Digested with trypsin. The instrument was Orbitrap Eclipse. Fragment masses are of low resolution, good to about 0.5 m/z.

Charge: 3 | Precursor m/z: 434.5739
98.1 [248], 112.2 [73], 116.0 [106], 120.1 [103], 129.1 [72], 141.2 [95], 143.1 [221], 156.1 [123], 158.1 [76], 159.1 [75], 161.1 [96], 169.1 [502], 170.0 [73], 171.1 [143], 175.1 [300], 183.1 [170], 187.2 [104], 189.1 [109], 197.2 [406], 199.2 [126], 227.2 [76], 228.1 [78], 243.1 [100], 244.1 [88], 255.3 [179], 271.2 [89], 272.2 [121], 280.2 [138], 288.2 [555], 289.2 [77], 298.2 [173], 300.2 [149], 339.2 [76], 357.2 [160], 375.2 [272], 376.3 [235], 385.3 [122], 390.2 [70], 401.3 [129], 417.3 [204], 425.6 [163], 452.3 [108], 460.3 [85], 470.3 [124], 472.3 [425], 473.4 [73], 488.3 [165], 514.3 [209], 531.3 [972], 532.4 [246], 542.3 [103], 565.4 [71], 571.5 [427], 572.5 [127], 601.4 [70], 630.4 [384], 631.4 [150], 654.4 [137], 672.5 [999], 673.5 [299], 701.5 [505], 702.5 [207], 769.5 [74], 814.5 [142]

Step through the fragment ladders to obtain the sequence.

Since the precursor at m/z 434.5739 has charge 3+, its neutral mass is 1300.700 Da.

y ladder as read from the C-terminus, with water plus a proton (19.018) as the base:
y1 175.1: +156.1 = R
y2 288.2: +113.1 = L/I
y3 417.3: +129.1 = E
y4 531.3: +114.0 = N
y5 630.4: +99.1 = V
y6 701.5: +71.1 = A
y7 814.5: +113.0 = L/I
How far from the last y ion to MH+? 487.2 = a gap, not read here

b fragments, read from the N-terminus, starting with one proton (1.007):
b2 189.1: +188.1 = a gap (could be G + M, or S + T, in either order)
b(n) 375.2: +186.1 = a gap (could be W, or A + D, or E + G, or S + V, in either order)
b(n) 488.3: +113.1 = L/I
b(n) 601.4: +113.1 = L/I
b(n) 672.5: +71.1 = A

From these steps alone: {188.1}{186.1}LLAVNELR. L = Leu or Ile.

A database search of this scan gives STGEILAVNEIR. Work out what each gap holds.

ST accounts for the 188.1 gap (calc. 188.080).
GE accounts for the 186.1 gap (calc. 186.064).
Its calculated mass is 1300.699 Da, and the precursor gives 1300.700.

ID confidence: confident
Ions assigned: y1-NH3 158.1, a2 161.1, b2-H2O 171.1, y1 175.1, b2 189.1, b3-H2O 228.1, y2 288.2, b4-H2O 357.2, b4 375.2, y3 417.3, a5 460.3, b5 488.3, y4-NH3 514.3, y4 531.3, y4 isotope 532.4, b6 601.4, y5 630.4, y5 isotope 631.4, b7-H2O 654.4, b7 672.5, b7 isotope 673.5, y6 701.5, y6 isotope 702.5, y7 814.5